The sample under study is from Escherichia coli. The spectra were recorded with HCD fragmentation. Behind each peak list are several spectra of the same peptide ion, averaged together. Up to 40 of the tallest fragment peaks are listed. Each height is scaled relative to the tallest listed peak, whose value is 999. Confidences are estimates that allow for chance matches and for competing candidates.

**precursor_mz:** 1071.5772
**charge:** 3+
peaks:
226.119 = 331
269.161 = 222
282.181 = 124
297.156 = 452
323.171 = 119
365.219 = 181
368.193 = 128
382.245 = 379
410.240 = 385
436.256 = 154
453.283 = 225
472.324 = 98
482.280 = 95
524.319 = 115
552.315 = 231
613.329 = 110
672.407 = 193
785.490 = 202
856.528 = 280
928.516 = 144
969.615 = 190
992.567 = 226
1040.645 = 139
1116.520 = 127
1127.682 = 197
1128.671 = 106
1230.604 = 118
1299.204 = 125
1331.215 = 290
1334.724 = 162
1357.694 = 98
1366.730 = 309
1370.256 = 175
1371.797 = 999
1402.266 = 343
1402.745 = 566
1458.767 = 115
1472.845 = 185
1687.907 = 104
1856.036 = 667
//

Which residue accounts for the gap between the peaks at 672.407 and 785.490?
Gap of 113.083 observed, consistent with residue mass 113.084 for leucine or isoleucine (L/I).

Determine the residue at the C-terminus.
Arginine, i.e. R.

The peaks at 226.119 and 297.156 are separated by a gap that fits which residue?
The residue mass of alanine (A) is 71.037, which matches the gap of 71.037.

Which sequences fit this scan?
AGPALAAGC[Carbamidomethyl]TM[Oxidation]VLKPASQTPFSALALAELAIR
Chance of being right: 0.99

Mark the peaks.
1371.797,y13
1856.036,y18
1402.745,y27++ isotope
297.156,b4
410.240,b5
382.245,a5
1402.266,y27++
226.119,b3
1366.730,y26++
1331.215,y25++
856.528,y8
552.315,b7
992.567,y19++
269.161,a4
785.490,y7
1127.682,y11
672.407,y6
969.615,y9
1472.845,y14
1370.256,y27-CH4SO++
1334.724,y26-CH4SO++
928.516,y18++
1040.645,y10
1116.520,b12
1299.204,y25-CH4SO++
282.181,internal PAL
524.319,a7
1128.671,y11 isotope
472.324,y4
1357.694,b14

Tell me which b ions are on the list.
b3, b4, b5, b7, b12 and b14.

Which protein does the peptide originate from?
Succinate-semialdehyde dehydrogenase [NADP(+)] GabD (gabD, P25526), residues 167 to 198.

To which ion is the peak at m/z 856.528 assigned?
It is y8 at m/z 856.528: the last 8 residues (ALAELAIR), charge 1+.